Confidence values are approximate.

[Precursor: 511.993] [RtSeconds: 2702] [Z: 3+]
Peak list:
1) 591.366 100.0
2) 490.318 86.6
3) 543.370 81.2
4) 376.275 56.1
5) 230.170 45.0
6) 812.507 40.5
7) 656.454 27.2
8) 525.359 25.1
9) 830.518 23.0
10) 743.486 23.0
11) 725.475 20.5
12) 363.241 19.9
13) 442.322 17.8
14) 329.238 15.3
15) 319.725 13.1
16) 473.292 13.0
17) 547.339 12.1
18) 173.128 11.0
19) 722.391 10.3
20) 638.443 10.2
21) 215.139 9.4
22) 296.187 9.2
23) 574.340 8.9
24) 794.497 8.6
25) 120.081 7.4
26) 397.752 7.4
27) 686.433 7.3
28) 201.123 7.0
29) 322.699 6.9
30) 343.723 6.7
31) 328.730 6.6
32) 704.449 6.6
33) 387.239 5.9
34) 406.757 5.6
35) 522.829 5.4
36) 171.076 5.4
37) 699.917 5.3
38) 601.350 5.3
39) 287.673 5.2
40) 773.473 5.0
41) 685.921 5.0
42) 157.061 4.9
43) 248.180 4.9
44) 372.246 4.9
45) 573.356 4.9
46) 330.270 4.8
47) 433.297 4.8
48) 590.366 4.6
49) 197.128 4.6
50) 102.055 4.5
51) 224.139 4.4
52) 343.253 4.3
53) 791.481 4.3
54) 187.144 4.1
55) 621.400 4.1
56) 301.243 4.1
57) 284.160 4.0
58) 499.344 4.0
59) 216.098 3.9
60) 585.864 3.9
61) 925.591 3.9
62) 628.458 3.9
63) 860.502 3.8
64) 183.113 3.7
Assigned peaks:
ion	m/z
y(3)	591.366
y(2)	490.318
b(3)	543.370
y(1)	376.275
whole tag	230.170
b(6)-H2O	812.507
b(4)	656.454
b(3)-H2O	525.359
b(6)	830.518
b(5)	743.486
b(5)-H2O	725.475
b(2)	442.322
b(1)	329.238
y(2)-NH3	473.292
internal IS-CO	173.128
b(4)-H2O	638.443
internal LT	215.139
y(3)^2	296.187
y(3)-NH3	574.340
y(4)-H2O	686.433
internal IS	201.123
y(4)-H2O^2	343.723
y(4)	704.449
y(5)-H2O^2	387.239
y(3)-NH3^2	287.673
y(5)-H2O	773.473
y(3)-H2O	573.356
internal LT-H2O	197.128
y(5)	791.481
internal LT-CO	187.144
a(1)	301.243
internal TN	216.098
b(7)-H2O	925.591
a(4)	628.458
y(6)-H2O	860.502
internal IS-H2O	183.113
Top hit: (+229.16)-VLTISSLTNK(+229.16)
Reliability: confident
Chemical formula: C63[13C]8H126N14[15N]2O20
Bonds covered: 9 of 9

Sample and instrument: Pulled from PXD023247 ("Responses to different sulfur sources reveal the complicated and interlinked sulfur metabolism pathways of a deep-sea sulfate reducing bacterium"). The sample was sourced from Oceanidesulfovibrio marinus. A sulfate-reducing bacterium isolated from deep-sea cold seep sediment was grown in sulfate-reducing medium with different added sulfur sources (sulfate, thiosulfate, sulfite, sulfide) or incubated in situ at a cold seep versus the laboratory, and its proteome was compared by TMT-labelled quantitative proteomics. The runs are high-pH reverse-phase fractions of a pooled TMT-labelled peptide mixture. The sample: run type: fraction series; strain: CS1; material: cells. Proteolytic enzyme: trypsin. Mass spectrometer Q Exactive Plus, fragmentation HCD.